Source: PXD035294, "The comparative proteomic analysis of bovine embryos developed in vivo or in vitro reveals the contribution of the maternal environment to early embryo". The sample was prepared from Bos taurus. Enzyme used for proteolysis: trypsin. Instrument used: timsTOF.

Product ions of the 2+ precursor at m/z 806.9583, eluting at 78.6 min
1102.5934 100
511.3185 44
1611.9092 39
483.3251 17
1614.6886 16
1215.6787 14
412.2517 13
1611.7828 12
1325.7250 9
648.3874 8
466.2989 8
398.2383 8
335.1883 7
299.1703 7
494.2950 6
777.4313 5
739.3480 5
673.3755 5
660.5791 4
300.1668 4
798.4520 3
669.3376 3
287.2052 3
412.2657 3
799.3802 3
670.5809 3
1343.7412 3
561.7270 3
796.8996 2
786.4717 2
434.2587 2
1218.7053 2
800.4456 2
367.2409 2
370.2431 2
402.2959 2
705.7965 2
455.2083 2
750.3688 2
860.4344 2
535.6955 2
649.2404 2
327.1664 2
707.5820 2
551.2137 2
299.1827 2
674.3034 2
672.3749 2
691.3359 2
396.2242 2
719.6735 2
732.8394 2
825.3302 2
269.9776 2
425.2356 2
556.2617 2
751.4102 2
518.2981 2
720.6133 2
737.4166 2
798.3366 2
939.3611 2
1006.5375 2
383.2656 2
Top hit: VGIQLPEVELTVSTK (near certain, 99%)
Precursor mass error: -3.9 ppm
Explained intensity: 61%
Residues whose order the peaks leave open: V1-I3, P6-E7, L10-T11, S13-K15
Peak labels:
299.17 int(GIQ)
335.19 y3
370.24 a4
398.24 b4
412.25 int(GIQL)
434.26 y4
455.21 int(PEVE)
483.33 a5
494.30 b5-NH3
511.32 b5
648.39 y6
669.34 int(PEVELT)
672.37 y12 2+
737.42 b7
777.43 y7
798.45 prec-NH3 2+
1102.59 y10
1215.68 y11
1325.73 y12-H2O
1343.74 y12